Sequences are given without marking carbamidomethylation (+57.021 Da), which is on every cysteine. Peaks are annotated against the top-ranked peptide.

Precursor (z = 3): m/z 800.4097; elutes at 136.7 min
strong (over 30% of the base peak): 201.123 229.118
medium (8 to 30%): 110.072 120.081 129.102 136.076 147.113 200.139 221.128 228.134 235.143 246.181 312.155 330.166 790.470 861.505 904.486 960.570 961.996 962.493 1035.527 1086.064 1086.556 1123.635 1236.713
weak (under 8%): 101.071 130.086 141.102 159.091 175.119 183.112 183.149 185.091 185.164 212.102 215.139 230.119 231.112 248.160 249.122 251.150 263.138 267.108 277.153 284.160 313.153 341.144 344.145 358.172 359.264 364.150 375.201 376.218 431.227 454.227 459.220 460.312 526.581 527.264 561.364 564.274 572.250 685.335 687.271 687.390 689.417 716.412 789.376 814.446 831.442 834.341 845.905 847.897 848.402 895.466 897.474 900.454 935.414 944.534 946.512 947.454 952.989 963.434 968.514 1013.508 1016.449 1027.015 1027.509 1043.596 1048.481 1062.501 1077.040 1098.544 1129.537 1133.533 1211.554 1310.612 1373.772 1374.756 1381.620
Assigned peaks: y1 +K (147.11) | y2 +V (246.18) | y3 +L (359.26) | y4 +T (460.31) | y5 +T (561.36) | y6 +Q (689.42) | y7 +T (790.47) | y8 +A (861.51) | y9 +V (960.57) | y10 +Y (1123.64) | y11 +L (1236.71) | y12 +H (1373.77) | y12++ (687.39) | y16++ (904.49) | y17++ +D (962.00) | y18++ +F (1035.53) | y19++ +T (1086.06) | b2 +DL (229.12) | b3 +T (330.17) | y1-H2O (129.10) | y1-NH3 (130.09) | y16-H2O++ (895.47) | y17-H2O++ (952.99) | y18-NH3++ (1027.02) | y19-H2O++ (1077.04) | b3-H2O (312.16) | b4-H2O (459.22) | a2 (201.12) | int LT (215.14) | int TF-CO (221.13) | int TF-H2O (231.11) | int YV-CO (235.14) | int TF (249.12) | int HL (251.15) | int YV (263.14) | int EH (267.11) | int LY (277.15) | int TFD (364.15) | int FEHL (527.26) | immonium Q (101.07) | immonium H (110.07) | immonium F (120.08) | immonium Y (136.08) | y17++ isotope (962.49) | y18-NH3++ isotope (1027.51)
Peptide: DLTFDGTFEHLYVATQTTLVK (firm, 99%)
Modified residues: none; Chemical formula: C110H167N25O35; Share of listed intensity explained: 70%; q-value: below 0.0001; From protein: Plexin-B1 (Plxnb1, Q8CJH3); Protein positions: 456-476; Species: Mus musculus; Order not fixed by the main ion series: D1-L2, G6-E9

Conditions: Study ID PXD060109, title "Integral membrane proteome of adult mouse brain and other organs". The sample comes from Mus musculus. Experimental condition: genotype: wild type; material: forebrain; extract: integral membrane fraction (carbonate-extracted); time: adult. Peptides were produced with trypsin as the protease.